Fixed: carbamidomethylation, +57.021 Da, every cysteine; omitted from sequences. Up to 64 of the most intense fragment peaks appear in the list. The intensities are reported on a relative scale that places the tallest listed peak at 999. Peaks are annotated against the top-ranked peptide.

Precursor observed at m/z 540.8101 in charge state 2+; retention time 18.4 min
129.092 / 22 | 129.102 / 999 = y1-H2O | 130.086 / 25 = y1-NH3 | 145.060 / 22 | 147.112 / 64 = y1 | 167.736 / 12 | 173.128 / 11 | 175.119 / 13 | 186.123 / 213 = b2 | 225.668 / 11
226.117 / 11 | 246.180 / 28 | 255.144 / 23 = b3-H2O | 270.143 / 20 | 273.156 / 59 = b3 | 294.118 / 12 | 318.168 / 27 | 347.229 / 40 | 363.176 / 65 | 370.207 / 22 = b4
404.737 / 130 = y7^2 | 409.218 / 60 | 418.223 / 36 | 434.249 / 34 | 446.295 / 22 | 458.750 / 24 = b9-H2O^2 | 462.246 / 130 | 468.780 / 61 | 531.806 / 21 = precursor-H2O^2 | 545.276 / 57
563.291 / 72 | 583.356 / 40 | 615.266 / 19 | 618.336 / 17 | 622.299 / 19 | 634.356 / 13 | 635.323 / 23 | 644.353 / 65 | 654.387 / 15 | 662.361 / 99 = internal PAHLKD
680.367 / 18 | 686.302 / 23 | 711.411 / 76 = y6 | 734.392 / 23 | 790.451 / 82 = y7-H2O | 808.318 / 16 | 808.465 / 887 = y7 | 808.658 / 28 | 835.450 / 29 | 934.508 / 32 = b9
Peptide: GKSPAHLKDK (prob. 90%)
Mods: none | Chemical formula: C47H81N15O14 | Theoretical neutral mass: 1079.6087 Da | Matched intensity: 71% | Cleavages seen: 4 of 9 | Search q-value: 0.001 | Residues whose order the peaks leave open: G1-K2, A5-D9

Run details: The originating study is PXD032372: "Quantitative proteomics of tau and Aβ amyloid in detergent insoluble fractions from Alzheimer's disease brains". Taxonomy: Homo sapiens. The sample: material: frontal cortex; clinical group: Alzheimer's disease. Digest: trypsin. Fragmentation: HCD; instrument: Orbitrap Eclipse.